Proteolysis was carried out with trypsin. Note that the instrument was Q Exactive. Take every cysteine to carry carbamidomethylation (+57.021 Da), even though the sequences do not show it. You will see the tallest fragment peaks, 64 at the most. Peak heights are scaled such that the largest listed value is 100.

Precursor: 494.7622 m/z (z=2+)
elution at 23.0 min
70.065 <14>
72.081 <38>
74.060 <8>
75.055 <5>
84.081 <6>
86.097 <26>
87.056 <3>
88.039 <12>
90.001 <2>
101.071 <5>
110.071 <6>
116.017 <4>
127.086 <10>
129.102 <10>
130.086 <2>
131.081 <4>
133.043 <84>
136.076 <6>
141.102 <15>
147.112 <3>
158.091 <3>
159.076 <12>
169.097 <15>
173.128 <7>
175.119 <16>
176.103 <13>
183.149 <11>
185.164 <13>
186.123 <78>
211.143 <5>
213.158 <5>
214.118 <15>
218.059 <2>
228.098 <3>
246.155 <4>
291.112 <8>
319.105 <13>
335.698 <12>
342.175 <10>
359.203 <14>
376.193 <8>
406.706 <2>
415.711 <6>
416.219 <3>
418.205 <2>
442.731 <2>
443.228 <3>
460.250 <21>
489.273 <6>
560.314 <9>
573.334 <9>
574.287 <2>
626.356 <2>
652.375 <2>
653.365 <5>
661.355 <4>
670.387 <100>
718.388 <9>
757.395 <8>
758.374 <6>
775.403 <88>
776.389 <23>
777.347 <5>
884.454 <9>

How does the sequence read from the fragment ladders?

The precursor at m/z 494.7622, charge 2+, has a neutral mass of 987.510 Da.

y series | from C-terminus | start H2O + H+ (19.018):
y1 175.119: +156.101 = R
y3 376.193: +201.074 = a gap that fits N + S (order open)
y4 489.273: +113.080 = L/I
y5 560.314: +71.041 = A
y6 661.355: +101.041 = T
y7 718.388: +57.033 = G
y8 775.403: +57.015 = G
Delta mass, final y ion to intact peptide (MH+): 213.11 = a gap that fits G + R, or N + V (order open)

That gives [213.11 Da]GGTAL[201.074 Da]R; these steps do not settle the rest. L stands for leucine or isoleucine, which have the same mass.

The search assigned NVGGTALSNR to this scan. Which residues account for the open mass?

213.11 = NV (calculated 213.111)
201.074 = SN (calculated 201.075)
Total: 987.510 Da calculated, 987.510 Da from the precursor.

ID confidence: secure, 99%
Interpreted peaks: 72.081 (imm(V)) | 74.060 (imm(T)) | 86.097 (imm(L/I)) | 87.056 (a1) | 158.091 (y1-NH3) | 175.119 (y1) | 186.123 (a2) | 214.118 (b2) | 376.193 (y3) | 489.273 (y4) | 560.314 (y5) | 661.355 (y6) | 718.388 (y7) | 757.395 (y8-H2O) | 758.374 (y8-NH3) | 775.403 (y8)